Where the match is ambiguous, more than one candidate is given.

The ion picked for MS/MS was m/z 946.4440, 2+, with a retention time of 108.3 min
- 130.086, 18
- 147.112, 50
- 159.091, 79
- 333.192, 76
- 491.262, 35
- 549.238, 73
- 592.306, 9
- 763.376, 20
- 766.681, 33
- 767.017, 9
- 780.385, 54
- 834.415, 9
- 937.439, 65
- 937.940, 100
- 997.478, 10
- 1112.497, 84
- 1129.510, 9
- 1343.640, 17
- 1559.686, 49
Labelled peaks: y1 +K (147.112); y2 +W (333.192); y4 +GT (491.262); y5 +T (592.306); y7 +ST (780.385); y10 +AYD (1129.510); y12 +TI (1343.640); b4 (549.238); b6 +TI (763.376); b7 +A (834.415); b8 +Y (997.478); b9 +D (1112.497); b14 (1559.686); y1-NH3 (130.086); precursor-H2O²⁺ (937.439); precursor-NH3²⁺ (937.940); immonium W (159.091)
Proposed peptides:
* YRNDTIAYDSTTGTWK	very strong, 99%
Modified residues: none
Calculated mass: 1890.8748 Da
Precursor mass error: -0.7 ppm
Backbone bonds with an ion: 9 of 15
Organism: Pseudomonas putida
Order not fixed by the main ion series: Y1-D4, T5-I6, S10-T11, G13-T14

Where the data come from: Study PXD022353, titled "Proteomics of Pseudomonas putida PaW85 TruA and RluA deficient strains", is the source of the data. The origin of the sample is Pseudomonas putida KT2440. Experimental condition: strain: PaW85 (KT2440 isogenic); material: whole cells; genotype: truA deletion; medium: M9 glucose + casamino acids; time: mid-log phase. Cleavage enzyme: trypsin. Data acquired on LTQ Orbitrap XL.